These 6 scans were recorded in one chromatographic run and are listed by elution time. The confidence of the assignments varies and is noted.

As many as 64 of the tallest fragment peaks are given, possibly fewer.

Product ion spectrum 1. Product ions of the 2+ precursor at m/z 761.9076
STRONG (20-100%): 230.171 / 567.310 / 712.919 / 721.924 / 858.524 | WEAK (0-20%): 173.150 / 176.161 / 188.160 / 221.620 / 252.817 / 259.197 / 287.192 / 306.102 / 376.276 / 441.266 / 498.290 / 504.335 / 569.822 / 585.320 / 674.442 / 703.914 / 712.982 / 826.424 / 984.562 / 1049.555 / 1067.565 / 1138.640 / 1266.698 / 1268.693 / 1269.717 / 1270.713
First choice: (+229.16)-GPGGS(+79.97)PSGLQK(+229.16) (prob. 85%); or (+229.16)-GPGGSPS(+79.97)GLQK(+229.16) (prob. 15%)
Annotation (best match): cleaved tag (230.171); a1 (259.197); b1 (287.192); y1 (376.276); b3 (441.266); b4 (498.290); y2 (504.335); b5-H3PO4 (567.310); y10-H3PO4(2+) (569.822); y4 (674.442); prec-H3PO4(2+) (712.919); y6 (858.524); y8-H3PO4 (984.562); b10-H3PO4 (1049.555); y10-H3PO4 (1138.640)

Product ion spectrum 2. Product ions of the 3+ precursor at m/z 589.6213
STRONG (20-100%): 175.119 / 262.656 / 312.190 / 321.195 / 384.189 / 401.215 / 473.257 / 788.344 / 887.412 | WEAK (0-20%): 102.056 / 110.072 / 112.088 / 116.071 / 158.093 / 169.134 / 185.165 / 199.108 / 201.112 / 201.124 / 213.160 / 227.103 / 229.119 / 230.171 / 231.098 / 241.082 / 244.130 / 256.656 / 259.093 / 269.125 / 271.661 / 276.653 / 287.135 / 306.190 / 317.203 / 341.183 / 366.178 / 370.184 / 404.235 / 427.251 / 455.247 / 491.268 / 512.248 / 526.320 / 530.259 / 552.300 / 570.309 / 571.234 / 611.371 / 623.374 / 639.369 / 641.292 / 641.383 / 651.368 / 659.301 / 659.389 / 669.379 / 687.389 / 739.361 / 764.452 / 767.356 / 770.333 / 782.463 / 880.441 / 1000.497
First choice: (+229.16)-SSS(+79.97)PVLVEEEPER (prob. 98%)
Annotation: Imm-E (102.056); Imm-R-NH3 (112.088); y1-NH3 (158.093); y1 (175.119); int VL-CO (185.165); int EP-CO (199.108); y3(2+) (201.112); int VE-CO (201.124); int VL (213.160); int EP (227.103); int VE (229.119); cleaved tag (230.171); int EE-CO (231.098); int EE-H2O (241.082); int EE (259.093); y2-NH3 (287.135); b1 (317.203); y3-NH3 (384.189); y3 (401.215); b2 (404.235); b3-H3PO4 (473.257); y4-H2O (512.248); y4 (530.259); b4-H3PO4 (570.309); b3 (571.234); y5-H2O (641.292); y5 (659.301); b5-H3PO4 (669.379); a5 (739.361); b5 (767.356); y6-H2O (770.333); b6-H3PO4 (782.463); y6 (788.344); b6 (880.441); y7 (887.412); y8 (1000.497)

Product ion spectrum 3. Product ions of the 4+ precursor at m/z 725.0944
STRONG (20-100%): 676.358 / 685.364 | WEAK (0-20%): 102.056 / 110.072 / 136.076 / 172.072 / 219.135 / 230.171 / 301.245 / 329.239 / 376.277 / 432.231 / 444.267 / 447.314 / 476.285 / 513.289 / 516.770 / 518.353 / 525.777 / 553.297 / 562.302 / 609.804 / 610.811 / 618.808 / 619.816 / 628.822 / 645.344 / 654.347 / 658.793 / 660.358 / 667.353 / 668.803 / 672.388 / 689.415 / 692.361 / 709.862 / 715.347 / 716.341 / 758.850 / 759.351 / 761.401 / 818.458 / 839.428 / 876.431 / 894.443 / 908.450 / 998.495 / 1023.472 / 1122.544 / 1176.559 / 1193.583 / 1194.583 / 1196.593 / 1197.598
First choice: (+229.16)-SDVS(+79.97)DISTHTVT(+79.97)YGNIEGNAAK(+229.16) (prob. 15%); or (+229.16)-SDVS(+79.97)DIS(+79.97)THTVTYGNIEGNAAK(+229.16) (prob. 10%); or (+229.16)-SDVS(+79.97)DISTHT(+79.97)VTYGNIEGNAAK(+229.16) (prob. 10%); or (+229.16)-SDVS(+79.97)DIST(+79.97)HTVTYGNIEGNAAK(+229.16) (prob. 10%)
Annotation (best match): Imm-E (102.056); Imm-H (110.072); Imm-Y (136.076); cleaved tag (230.171); y1 (376.277); b2 (432.231); y2 (447.314); b3-H2O (513.289); y3 (518.353); y5-NH3 (672.388); y5 (689.415); b5-H3PO4 (715.347); y6 (818.458)

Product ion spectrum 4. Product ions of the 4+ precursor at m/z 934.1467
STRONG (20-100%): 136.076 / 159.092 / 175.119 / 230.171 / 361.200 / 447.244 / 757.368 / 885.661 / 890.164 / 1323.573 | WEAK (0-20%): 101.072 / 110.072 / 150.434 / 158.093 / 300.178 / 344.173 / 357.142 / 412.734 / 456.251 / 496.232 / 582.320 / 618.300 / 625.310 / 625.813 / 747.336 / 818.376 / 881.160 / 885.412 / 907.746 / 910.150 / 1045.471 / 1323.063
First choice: (+229.16)-S(+79.97)GSRPQS(+79.97)PSGDAESRGDAAVYC(+57.02)YQAEAGEWR (prob. 45%); or (+229.16)-SGS(+79.97)RPQS(+79.97)PSGDAESRGDAAVYC(+57.02)YQAEAGEWR (prob. 30%)
Annotation (best match): Imm-Q (101.072); Imm-Y (136.076); y1-NH3 (158.093); Imm-W (159.092); y1 (175.119); cleaved tag (230.171); b4-H3PO4(2+) (300.178); y2-NH3 (344.173); int PSGD (357.142); y2 (361.200); b6-H3PO4(2+) (412.734); b7-H3PO4(2+) (496.232); y5 (618.300); y6 (747.336); y7 (818.376); y24(2+) (1323.063)

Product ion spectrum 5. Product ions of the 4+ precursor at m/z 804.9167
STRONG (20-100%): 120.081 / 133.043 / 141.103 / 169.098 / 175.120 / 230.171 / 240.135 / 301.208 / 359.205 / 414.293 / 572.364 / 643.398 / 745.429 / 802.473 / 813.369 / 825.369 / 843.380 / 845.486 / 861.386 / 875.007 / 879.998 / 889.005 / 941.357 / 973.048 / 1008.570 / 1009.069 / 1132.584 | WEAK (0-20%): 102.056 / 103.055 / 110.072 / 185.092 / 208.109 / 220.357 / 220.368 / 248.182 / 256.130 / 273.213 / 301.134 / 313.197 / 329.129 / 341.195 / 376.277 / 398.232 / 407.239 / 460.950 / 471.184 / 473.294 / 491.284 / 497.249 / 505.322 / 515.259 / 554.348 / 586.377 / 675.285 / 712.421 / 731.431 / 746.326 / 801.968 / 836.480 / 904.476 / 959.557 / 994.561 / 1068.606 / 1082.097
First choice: (+229.16)-AIGTAC(+57.02)TLDK(+229.16)LSSPAAFLPAC(+57.02)SS(+79.97)PSR (prob. 80%); or (+229.16)-AIGTAC(+57.02)TLDK(+229.16)LSSPAAFLPAC(+57.02)S(+79.97)SPSR (prob. 15%)
Annotation (best match): Imm-F (120.081); Imm-C(cam) (133.043); int PA-CO (141.103); int PA (169.098); y1 (175.120); int SP (185.092); cleaved tag (230.171); int PAA (240.135); int SPA (256.130); a1 (273.213); b1 (301.208); int PAC(+57.02) (329.129); y3-H2O (341.195); y3 (359.205); b2 (414.293); y8(2+) (471.184); int DK(+229.16) (473.294); y5-H3PO4 (515.259); b4-H2O (554.348); b4 (572.364); int LDK(+229.16) (586.377); b5 (643.398); y6-H3PO4 (675.285); b10(2+) (745.429); y7-H3PO4 (746.326); b11(2+) (801.968); b11(2+) M+1 (802.473); b12-H2O(2+) (836.480); y8-H3PO4 (843.380); b12(2+) (845.486); b13-H2O(2+) (879.998); b13(2+) (889.005); b7 (904.476); y8 (941.357); b15(2+) (973.048); b16(2+) (1008.570); b16(2+) M+1 (1009.069); b17(2+) (1082.097); b9 (1132.584)

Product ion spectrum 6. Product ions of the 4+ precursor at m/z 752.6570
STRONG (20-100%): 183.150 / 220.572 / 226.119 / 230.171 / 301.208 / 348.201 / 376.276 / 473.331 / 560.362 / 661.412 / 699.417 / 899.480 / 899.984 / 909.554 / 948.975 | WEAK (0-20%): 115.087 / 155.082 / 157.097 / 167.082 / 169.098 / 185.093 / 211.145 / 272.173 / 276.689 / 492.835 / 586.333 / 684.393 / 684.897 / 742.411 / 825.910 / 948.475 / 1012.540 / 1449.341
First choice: (+229.16)-AVS(+79.97)EVSINRSLDSLDPAGLLTSPK(+229.16) (prob. 55%); or (+229.16)-AVSEVS(+79.97)INRSLDSLDPAGLLTSPK(+229.16) (prob. 30%)
Annotation (best match): int PAG (226.119); cleaved tag (230.171); y3-NH3(2+) (272.173); b1 (301.208); y1 (376.276); y2 (473.331); y3 (560.362); y4 (661.412); b11-H3PO4(2+) (684.393); b11-H3PO4(2+) M+1 (684.897); b13-NH3(2+) (825.910); b15-H3PO4(2+) (899.480); b15-H3PO4(2+) M+1 (899.984); b15(2+) (948.475)

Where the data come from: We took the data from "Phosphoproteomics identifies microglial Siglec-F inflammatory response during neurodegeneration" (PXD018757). The sample was sourced from Mus musculus. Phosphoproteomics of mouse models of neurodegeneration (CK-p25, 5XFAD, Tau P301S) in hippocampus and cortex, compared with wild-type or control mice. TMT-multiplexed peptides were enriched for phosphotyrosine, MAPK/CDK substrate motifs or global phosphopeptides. Sample conditions: method: TMT labelled, phosphopeptide enrichment, LC-MS/MS. For digestion, trypsin was used. The peptide ions were fragmented by HCD.